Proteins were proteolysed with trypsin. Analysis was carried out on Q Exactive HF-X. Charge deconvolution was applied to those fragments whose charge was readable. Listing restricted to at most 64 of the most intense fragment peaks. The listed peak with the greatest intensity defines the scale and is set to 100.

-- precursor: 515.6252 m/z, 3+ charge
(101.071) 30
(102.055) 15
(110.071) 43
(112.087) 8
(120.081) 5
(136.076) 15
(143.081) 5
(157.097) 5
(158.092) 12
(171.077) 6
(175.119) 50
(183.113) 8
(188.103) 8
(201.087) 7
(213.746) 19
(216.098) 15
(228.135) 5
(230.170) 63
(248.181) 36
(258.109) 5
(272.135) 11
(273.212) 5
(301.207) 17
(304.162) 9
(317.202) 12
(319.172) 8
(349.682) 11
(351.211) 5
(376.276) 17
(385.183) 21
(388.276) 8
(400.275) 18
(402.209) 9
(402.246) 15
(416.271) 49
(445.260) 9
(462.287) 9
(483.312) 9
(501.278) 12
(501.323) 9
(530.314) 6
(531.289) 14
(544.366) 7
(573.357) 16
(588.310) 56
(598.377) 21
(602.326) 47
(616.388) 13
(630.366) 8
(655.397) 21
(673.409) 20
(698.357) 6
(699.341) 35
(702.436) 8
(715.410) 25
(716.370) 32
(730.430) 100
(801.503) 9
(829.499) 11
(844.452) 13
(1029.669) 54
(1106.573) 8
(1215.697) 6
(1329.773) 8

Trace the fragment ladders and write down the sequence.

The precursor has m/z 515.6252 and charge 3+, which gives a neutral mass of 1543.854 Da.

y ions in order from the C-terminus, measured from water plus a proton (19.018):
y1 175.119: +156.101 = R
y3 402.246: +227.127 = a gap that fits A + R, or L/I + N, or Q + V (order open)
y4 531.289: +129.043 = E
y5 602.326: +71.037 = A
y6 715.410: +113.084 = L/I
y7 844.452: +129.042 = E
y9 1329.773: +485.321 = a gap that fits K(+229.16) + Q (order open)
Interval from the last y ion to the full peptide (MH+): 215.09 = a gap that fits N + T, or Q + S (order open)

The b ions, taken from the N-terminus, build up from a proton (1.007):
b2 216.098: +215.091 = a gap that fits N + T, or Q + S (order open)
b3 573.357: +357.259 = K(+229.16)

Between the cleavages of b 573.357 and y 844.452, by the precursor mass: 128.06 = Q

These steps get as far as [215.091]K[TMT6plex]QELAE[227.127]R, leaving the gaps open. L stands for leucine or isoleucine, which have the same mass.

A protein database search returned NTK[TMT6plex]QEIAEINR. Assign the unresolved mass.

215.091 Da is NT, whose residues add up to 215.091.
227.127 Da is IN, whose residues add up to 227.127.
Calculated mass 1543.852 Da; observed 1543.854 Da.

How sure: 99%
Fragment ions: 101.071 = immonium Q; 102.055 = immonium E; 112.087 = immonium R-NH3; 158.092 = y1-NH3+; 175.119 = y1+; 188.103 = a2+; 216.098 = b2+; 230.170 = intact tag; 272.135 = y2-NH3+; 351.211 = b4++; 402.246 = y3+; 531.289 = y4+; 573.357 = b3+; 602.326 = y5+; 715.410 = y6+; 844.452 = y7+; 1329.773 = y9+